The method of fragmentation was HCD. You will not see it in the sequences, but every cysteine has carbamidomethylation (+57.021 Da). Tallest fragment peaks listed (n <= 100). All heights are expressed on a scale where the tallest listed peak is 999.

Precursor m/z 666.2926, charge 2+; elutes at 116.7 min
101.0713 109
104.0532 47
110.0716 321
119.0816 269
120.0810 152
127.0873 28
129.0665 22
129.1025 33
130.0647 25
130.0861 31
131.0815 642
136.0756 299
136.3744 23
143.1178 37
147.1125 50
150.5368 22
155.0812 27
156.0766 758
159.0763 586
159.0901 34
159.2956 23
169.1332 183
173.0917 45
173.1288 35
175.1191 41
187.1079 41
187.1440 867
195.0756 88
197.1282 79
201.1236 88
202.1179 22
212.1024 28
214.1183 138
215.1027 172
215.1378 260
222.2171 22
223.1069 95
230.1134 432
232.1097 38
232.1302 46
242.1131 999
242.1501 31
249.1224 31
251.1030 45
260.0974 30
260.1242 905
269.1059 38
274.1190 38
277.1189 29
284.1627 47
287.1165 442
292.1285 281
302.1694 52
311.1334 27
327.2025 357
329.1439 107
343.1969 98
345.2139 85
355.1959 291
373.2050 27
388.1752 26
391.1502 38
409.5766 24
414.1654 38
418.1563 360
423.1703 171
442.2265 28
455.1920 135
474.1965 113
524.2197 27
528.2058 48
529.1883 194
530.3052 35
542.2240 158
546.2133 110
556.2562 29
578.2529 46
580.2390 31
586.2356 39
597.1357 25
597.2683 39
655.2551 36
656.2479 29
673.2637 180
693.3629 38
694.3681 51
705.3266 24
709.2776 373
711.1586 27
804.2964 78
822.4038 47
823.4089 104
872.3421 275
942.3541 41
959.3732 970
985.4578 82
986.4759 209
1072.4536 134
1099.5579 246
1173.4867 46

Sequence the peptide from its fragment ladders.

Precursor at m/z 666.2926 and 2+, hence neutral mass 1330.571 Da.

From the C-terminus, the y series, with water plus one proton (19.018) as its origin:
y1 156.0766: +137.0588 = H
y2 287.1165: +131.0399 = M
y3 418.1563: +131.0398 = M
y4 546.2133: +128.0570 = Q
y5 709.2776: +163.0643 = Y
y6 872.3421: +163.0645 = Y
y7 959.3732: +87.0311 = S
y8 1072.4536: +113.0804 = L/I
Interval from the last y ion to the full peptide (MH+): 259.12 = a gap that could be K + M

b series (read from the N-terminus; start 1.007, a proton):
b2 159.0763: +158.0690 = a gap that could be A + S, or G + T
b3 260.1242: +101.0479 = T
b4 373.2050: +113.0808 = L/I

That gives [158.0690 Da]TLSYYQMMH; these steps do not settle the rest. L stands for leucine or isoleucine, which have the same mass.

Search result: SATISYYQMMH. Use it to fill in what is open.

158.0690 Da is SA, whose residues add up to 158.069.
Whole peptide: calculated 1330.569 Da, measured 1330.571.

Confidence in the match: 99%
Assignments:
y1	156.0766
y2	287.1165
y3	418.1563
y4	546.2133
y5	709.2776
y6	872.3421
y7	959.3732
y8	1072.4536
b2	159.0763
b3	260.1242
b4	373.2050
y2-H2O	269.1059
y4-H2O	528.2058
y4-NH3	529.1883
y7-NH3	942.3541
y9-H2O++	578.2529
b3-H2O	242.1131
b4-H2O	355.1959
b5-H2O	442.2265
a2	131.0815
a3	232.1302
a4	345.2139
AT-H2O internal	155.0812
AT internal	173.0917
IS-CO internal	173.1288
TI-CO internal	187.1440
TI-H2O internal	197.1282
IS internal	201.1236
TI internal	215.1378
SY-CO internal	223.1069
SY internal	251.1030
YQ internal	292.1285
TIS internal	302.1694
SYY internal	414.1654
YQM internal	423.1703
YYQ internal	455.1920
SYYQ internal	542.2240
YYQM internal	586.2356
immonium Q	101.0713
immonium M	104.0532
immonium H	110.0716
immonium Y	136.0756